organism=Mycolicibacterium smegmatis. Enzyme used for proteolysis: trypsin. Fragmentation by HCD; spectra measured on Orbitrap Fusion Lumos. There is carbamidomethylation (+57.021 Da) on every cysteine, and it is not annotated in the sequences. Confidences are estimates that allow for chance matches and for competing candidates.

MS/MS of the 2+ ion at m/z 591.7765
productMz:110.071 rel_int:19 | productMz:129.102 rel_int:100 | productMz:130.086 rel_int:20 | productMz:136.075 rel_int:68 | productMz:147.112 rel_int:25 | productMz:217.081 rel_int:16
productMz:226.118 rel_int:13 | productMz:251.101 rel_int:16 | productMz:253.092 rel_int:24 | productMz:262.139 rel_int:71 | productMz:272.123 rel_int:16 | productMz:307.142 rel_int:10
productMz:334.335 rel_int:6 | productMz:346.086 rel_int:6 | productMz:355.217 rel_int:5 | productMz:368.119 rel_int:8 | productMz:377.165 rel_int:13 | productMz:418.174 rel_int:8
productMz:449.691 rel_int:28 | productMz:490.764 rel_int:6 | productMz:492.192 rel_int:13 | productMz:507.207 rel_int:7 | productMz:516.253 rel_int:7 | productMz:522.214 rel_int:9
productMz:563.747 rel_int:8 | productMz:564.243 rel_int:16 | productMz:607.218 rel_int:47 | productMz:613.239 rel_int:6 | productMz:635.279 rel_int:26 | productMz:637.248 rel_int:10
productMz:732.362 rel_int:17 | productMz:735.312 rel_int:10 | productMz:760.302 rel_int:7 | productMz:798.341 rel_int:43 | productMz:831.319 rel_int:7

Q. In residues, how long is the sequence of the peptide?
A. It has 10 residues.

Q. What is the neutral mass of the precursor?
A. 1181.538 Da, from (m/z − 1.00728) × 2.

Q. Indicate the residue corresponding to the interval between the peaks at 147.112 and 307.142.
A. A gap of 160.030 fits cysteine (C) with carbamidomethylation, residue mass 160.031.

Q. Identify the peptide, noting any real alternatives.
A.
1. EAALYAEQCK	very high, 99%

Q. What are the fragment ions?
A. y1 (147.112), y2 (307.142), y4 (564.243), y5 (635.279), y6 (798.341), b3 (272.123), y1-H2O (129.102), y1-NH3 (130.086), y3-NH3 (418.174), Y immonium (136.075)

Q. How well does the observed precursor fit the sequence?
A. With a calculated m/z of 591.7766, the error comes to -0.2 ppm.

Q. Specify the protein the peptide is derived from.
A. NAD(P) transhydrogenase subunit alpha (pntA, A0QZQ3), residues 242 to 251 (other genes whose proteins hold it: 2).